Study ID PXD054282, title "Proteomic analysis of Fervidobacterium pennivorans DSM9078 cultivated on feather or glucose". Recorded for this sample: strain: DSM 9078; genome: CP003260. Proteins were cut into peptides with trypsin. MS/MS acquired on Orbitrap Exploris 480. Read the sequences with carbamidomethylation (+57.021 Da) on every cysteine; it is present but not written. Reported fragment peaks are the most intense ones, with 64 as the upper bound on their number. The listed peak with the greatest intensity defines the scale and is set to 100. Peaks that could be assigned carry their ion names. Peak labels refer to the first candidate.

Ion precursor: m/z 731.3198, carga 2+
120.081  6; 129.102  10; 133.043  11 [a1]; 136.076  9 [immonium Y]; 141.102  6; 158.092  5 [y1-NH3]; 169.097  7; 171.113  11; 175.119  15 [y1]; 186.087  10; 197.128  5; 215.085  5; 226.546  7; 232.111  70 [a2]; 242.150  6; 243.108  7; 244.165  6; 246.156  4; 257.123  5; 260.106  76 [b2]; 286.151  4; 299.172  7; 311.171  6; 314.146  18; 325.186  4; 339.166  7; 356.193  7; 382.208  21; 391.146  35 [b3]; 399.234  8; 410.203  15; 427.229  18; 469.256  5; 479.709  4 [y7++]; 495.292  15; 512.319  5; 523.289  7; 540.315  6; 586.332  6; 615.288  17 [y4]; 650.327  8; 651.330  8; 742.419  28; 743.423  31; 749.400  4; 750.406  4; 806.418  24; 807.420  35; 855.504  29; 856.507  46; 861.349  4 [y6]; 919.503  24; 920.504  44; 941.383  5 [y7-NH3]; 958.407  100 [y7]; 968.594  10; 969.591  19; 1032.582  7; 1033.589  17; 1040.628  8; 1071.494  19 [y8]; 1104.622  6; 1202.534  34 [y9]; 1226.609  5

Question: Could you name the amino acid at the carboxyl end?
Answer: Arginine (R).

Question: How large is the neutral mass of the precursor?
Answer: Result 1460.625 Da; calc: (m/z − 1.00728) × 2.

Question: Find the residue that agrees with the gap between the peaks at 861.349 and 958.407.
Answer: Spacing 97.058 -> proline (P), residue mass 97.053.

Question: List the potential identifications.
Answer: CVMLPMDNYYR
Confidence: 0.99
Runners-up: -
Apparently also in the isolation window: LGANAILGVSM[Oxidation]AVAR/2 at m/z 729.91, with b2 171.113, b3 242.150, y2 246.156, b4 356.193, b5 427.229, b6 540.315, y6 650.327, y7 749.400, y8 806.418, y9 919.503, y10 1032.582